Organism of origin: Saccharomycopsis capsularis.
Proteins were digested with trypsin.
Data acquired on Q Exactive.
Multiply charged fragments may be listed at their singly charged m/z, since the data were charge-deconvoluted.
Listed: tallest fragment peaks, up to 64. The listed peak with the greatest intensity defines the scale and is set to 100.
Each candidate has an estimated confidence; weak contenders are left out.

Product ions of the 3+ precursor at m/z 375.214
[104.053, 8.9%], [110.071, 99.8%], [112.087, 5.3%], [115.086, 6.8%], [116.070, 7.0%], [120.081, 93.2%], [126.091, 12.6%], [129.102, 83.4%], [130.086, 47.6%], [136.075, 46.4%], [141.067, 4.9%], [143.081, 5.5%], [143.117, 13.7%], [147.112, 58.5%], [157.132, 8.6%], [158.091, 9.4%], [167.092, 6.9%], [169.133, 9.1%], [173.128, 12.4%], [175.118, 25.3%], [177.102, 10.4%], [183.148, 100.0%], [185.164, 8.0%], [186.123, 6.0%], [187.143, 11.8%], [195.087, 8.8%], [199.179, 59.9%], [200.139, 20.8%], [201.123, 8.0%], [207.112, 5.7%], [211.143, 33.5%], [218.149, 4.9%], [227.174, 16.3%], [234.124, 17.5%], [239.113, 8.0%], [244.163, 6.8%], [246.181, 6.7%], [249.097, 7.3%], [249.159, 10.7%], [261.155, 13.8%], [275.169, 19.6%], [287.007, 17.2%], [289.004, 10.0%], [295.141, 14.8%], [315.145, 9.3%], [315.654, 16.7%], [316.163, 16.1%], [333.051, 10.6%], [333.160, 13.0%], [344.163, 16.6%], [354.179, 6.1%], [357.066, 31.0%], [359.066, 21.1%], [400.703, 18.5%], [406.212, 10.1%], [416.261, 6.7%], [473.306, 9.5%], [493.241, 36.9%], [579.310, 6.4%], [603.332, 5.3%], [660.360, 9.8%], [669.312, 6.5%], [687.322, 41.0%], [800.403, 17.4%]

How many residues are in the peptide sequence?
It has 11 residues.

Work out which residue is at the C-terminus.
Residue: lysine (K).

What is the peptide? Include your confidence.
PIIIGHSMGAK
Estimated confidence: near certain

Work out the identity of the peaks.
imm. M 104.053 | imm. H 110.071 | y1-18 129.102 | y1-17 130.086 | y1 147.112 | int. GH-28 167.092 | a2 183.148 | int. GH 195.087 | int. II-28 199.179 | y2-18 200.139 | y2-17 201.123 | b2 211.143 | y2 218.149 | int. II 227.174 | y3 275.169 | y6^2 315.654 | y7^2 344.163 | y8^2 400.703 | y4 406.212 | y5 493.241 | y7-18 669.312 | y7 687.322 | y8 800.403

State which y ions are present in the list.
y1, y2, y3, y4, y5, y6, y7 and y8.

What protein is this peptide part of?
Imo32 protein (DASC09_039580, A0AAV5QP38, Saccharomycopsis crataegensis), residues 137 to 147.

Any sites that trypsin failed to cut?
No site was missed.